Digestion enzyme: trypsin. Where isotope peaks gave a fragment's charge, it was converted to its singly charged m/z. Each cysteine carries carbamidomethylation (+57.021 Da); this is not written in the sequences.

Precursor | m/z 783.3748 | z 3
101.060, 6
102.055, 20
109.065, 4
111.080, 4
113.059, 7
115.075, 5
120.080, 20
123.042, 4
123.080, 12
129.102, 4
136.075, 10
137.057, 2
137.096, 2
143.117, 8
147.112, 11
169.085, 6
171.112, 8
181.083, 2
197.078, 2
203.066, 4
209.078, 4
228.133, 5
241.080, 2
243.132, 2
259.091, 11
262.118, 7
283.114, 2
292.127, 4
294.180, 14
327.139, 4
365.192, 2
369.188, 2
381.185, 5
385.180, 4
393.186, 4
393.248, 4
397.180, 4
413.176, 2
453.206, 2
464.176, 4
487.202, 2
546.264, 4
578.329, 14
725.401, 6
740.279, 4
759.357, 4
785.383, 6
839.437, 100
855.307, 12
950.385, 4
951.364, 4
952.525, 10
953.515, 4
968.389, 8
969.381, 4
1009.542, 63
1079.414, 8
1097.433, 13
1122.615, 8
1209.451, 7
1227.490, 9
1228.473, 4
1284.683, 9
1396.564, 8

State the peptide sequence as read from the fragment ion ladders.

The 3+ precursor ion, m/z 783.3748, has neutral mass 2347.103 Da.

From the C-terminus, the y series, with water plus one proton (19.018) as its origin:
y1 147.112: +128.094 = K
y2 294.180: +147.068 = F
y3 393.248: +99.068 = V
y5 578.329: +185.081 = a gap consistent with A + N, or G + Q
y6 725.401: +147.072 = F
y ion 839.437: +114.036 = perhaps N, or G + G
y ion 952.525: +113.088 = L/I
y ion 1009.542: +57.017 = G
y ion 1122.615: +113.073 = L/I
Difference between MH+ and the last y ion: 1225.49 = an open gap

Reading from the N-terminal end, the b series starts at a proton (1.007):
b2 262.118: +261.111 = a gap consistent with F + N
b4 464.176: +202.058 = a gap consistent with A + M, or D + S
b6 740.279: +276.103 = a gap consistent with E + F
b7 855.307: +115.028 = D
b8 968.389: +113.082 = L/I
b9 1097.433: +129.044 = E
b ion 1396.564: +299.131 = an open gap

The complement of y 1122.615 lies 129.07 from b 1097.433: E

These singly charged ions give only part of the sequence: {261.111}{202.058}{276.103}DLEELGL{114.036}F{185.081}VFK. L stands for leucine or isoleucine, which have the same mass.

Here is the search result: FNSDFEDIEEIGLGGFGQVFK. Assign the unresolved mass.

- FN: calculated 261.111, observed 261.111
- SD: calculated 202.059, observed 202.058
- FE: calculated 276.111, observed 276.103
- GG: calculated 114.043, observed 114.036
- GQ: calculated 185.080, observed 185.081
Whole peptide: calculated 2347.101 Da, measured 2347.103.

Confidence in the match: very strong
Fragment assignments: 102.055 [Imm-E]; 120.080 [Imm-F]; 129.102 [y1-H2O]; 143.117 [int IG-CO]; 147.112 [y1]; 171.112 [int IG]; 203.066 [int SD]; 228.133 [int QV]; 241.080 [int EE-H2O]; 243.132 [int IE]; 259.091 [int EE]; 262.118 [b2]; 294.180 [y2]; 393.248 [y3]; 464.176 [b4]; 487.202 [int EDIE]; 578.329 [y5]; 725.401 [y6]; 740.279 [b6]; 839.437 [y8]; 855.307 [b7]; 950.385 [b8-H2O]; 951.364 [b8-NH3]; 952.525 [y9]; 968.389 [b8]; 1009.542 [y10]; 1079.414 [b9-H2O]; 1097.433 [b9]; 1122.615 [y11]; 1209.451 [b10-NH3]; 1396.564 [b12]